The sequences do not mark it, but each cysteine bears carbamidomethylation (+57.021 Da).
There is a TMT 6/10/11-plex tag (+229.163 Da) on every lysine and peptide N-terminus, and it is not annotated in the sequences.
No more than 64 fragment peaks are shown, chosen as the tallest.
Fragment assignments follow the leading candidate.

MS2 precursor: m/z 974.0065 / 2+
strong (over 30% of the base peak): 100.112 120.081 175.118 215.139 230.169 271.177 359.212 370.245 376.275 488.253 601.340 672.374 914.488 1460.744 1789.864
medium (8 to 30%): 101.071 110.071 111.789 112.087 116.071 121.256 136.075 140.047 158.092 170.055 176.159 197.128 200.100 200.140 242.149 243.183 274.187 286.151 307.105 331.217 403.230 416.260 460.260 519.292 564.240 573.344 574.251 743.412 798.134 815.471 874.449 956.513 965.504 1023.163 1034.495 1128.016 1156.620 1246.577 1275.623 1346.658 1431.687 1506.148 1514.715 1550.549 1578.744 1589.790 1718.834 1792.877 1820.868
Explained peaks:
* 175.118 = y1 +R
* 416.260 = y3 +LQ
* 815.471 = y7
* 1275.623 = y11
* 1346.658 = y12 +A
* 359.212 = b1 +E
* 488.253 = b2 +E
* 601.340 = b3 +I
* 672.374 = b4 +A
* 743.412 = b5 +A
* 874.449 = b6 +M
* 1246.577 = b9 +EEN
* 158.092 = y1-NH3
* 286.151 = y2-NH3
* 1514.715 = b12-NH3
* 331.217 = a1
* 460.260 = a2
* 573.344 = a3
* 101.071 = imm. Q
* 112.087 = imm. R-NH3
* 230.169 = tag ion
Ranking: {"EEIAAMEENIATLQR": "99%"}
Monoisotopic mass: 1945.9982 Da
Cleavages seen: 10 of 14
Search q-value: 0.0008
Protein: Tektin (NEMVEDRAFT_v1g243989, A7SAK1)
Protein positions: 287-301
Species: Nematostella vectensis
Measured neutral mass: 1945.998 Da

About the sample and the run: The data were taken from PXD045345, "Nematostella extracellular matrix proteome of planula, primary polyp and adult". In terms of species, the sample is from Nematostella vectensis. The sample: material: decellularized mesoglea (extracellular matrix). The proteins were cleaved with trypsin. The instrument was Q Exactive.